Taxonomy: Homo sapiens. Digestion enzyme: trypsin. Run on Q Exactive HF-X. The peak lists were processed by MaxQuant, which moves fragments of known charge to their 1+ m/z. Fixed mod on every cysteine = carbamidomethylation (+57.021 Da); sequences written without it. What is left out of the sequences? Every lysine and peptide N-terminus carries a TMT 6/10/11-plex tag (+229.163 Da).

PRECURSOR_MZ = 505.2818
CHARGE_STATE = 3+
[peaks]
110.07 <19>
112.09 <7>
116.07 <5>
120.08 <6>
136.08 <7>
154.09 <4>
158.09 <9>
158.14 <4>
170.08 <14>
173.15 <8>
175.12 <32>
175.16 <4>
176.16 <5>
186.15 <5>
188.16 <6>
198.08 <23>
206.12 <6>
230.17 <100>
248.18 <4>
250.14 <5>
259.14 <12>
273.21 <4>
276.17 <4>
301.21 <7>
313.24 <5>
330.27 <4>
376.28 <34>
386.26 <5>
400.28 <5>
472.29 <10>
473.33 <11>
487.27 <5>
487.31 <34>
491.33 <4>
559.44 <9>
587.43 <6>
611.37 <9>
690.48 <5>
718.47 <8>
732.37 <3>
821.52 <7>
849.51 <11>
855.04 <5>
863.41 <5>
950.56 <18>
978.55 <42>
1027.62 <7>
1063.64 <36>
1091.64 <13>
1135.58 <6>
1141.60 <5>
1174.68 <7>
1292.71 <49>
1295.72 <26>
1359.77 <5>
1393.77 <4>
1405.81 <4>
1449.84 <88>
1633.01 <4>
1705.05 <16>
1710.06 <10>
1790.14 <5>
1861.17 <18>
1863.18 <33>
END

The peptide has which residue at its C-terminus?
Arginine (R)

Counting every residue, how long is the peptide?
8 amino acid residues.

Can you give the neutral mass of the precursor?
By the relation M = (m/z − 1.00728) × 3, M is 1512.824 Da.

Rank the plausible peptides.
KMMEIM(ox)TR (very strong, 99%)

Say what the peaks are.
175.12 [y1] | 276.17 [y2] | 587.43 [b1] | 718.47 [b2] | 849.51 [b3] | 978.55 [b4] | 1091.64 [b5] | 158.09 [y1-NH3] | 259.14 [y2-NH3] | 472.29 [y4-CH4SO] | 732.37 [y6-CH4SO] | 863.41 [y7-CH4SO] | 1174.68 [b6-CH4SO] | 559.44 [a1] | 690.48 [a2] | 821.52 [a3] | 950.56 [a4] | 1063.64 [a5] | 112.09 [imm. R-NH3] | 230.17 [cleaved tag]

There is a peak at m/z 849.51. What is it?
The peak at m/z 849.51 is assigned to b3, which represents the first 3 residues (KMM), charge 1+.

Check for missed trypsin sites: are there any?
The chain stayed uncut after K1, which makes 1.